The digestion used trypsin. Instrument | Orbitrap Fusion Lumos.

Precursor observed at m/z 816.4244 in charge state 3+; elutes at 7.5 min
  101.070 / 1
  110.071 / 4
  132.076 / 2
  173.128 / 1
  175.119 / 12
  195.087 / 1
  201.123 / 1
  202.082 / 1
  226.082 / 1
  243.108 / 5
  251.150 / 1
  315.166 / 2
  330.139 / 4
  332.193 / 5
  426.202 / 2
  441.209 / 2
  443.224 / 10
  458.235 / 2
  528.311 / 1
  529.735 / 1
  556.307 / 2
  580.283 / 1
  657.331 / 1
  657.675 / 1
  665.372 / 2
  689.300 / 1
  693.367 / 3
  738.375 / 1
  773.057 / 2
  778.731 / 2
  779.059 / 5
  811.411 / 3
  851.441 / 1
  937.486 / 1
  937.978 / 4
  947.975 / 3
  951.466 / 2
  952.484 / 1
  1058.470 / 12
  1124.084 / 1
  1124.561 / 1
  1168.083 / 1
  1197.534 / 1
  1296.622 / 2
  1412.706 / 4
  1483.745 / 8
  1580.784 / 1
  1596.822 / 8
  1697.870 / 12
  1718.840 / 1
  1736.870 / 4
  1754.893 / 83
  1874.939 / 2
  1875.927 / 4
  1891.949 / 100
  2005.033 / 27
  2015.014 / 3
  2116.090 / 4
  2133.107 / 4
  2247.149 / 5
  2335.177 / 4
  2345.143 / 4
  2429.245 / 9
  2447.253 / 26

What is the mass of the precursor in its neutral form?
By the relation M = (m/z − 1.00728) × 3, M is 2446.251 Da.

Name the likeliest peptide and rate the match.
ISNQLHGTIAVVRPGSQAC(+57.02)PADR (0.99)

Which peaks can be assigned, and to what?
y1 (175.12) | y4 (458.24) | y6 (689.30) | y10 (1058.47) | y10++ (529.74) | y12++ (657.33) | y13 (1412.71) | y14 (1483.75) | y15 (1596.82) | y16 (1697.87) | y17 (1754.89) | y18 (1891.95) | y19 (2005.03) | y20 (2133.11) | y21 (2247.15) | y21++ (1124.08) | y22+++ (778.73) | b2 (201.12) | b3 (315.17) | b4 (443.22) | b5 (556.31) | b6 (693.37) | b8 (851.44) | y4-NH3 (441.21) | y11-NH3 (1197.53) | y12-NH3 (1296.62) | y17-H2O (1736.87) | y18-NH3 (1874.94) | y18-H2O++ (937.49) | y18-NH3++ (937.98) | y20-NH3 (2116.09) | b4-NH3 (426.20) | a2 (173.13) | a5 (528.31) | a6 (665.37) | parent (2447.25) | internal HG (195.09) | internal SN (202.08) | internal NQ (243.11) | internal LH (251.15) | internal SNQ (330.14) | Imm-Q (101.07) | Imm-H (110.07) | y22+++ iso1 (779.06) | y18-NH3 iso1 (1875.93)